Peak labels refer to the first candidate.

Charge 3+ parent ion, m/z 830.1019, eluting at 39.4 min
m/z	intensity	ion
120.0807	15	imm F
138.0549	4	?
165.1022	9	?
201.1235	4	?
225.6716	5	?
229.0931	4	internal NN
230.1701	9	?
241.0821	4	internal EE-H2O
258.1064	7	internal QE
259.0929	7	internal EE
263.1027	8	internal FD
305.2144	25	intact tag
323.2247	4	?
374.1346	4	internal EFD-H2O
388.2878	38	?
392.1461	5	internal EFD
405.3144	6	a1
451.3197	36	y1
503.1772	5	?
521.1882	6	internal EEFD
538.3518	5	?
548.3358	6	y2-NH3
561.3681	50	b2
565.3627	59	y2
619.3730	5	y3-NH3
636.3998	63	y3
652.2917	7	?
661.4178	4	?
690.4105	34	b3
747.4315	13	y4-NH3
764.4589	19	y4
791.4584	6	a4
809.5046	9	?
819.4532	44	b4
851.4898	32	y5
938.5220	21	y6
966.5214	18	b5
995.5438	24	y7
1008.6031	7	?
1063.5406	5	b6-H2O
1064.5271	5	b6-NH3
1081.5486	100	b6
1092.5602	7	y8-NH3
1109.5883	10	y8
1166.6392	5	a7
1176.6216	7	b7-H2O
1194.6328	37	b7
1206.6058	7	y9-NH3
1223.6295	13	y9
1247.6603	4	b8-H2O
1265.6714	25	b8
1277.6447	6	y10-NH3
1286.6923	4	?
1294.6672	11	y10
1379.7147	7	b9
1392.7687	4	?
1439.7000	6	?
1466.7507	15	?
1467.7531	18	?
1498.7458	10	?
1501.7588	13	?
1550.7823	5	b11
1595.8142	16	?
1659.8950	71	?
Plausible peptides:
1. K(+304.21)QEEFDIANNGSSQANK(+304.21) [90%]
2. (+304.21)-KQEEFDIANNGSSQANK(+304.21) [10%]
Monoisotopic mass: 2487.2851 Da
Backbone bonds with an ion: 15 of 16
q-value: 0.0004
Protein match: Tripeptidyl-peptidase 2 (Tpp2, Q64560)
Position in protein: 152-168

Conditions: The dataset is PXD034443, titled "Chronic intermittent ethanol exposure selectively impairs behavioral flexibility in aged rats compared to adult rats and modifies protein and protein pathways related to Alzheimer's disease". The sample was prepared from Rattus norvegicus. The sample: material: hippocampus; time: young adult (8 weeks old at start); tmt mix: ethanol gavage and water gavage rats; fraction: 16. Cleaved with trypsin. Measured on Q Exactive HF.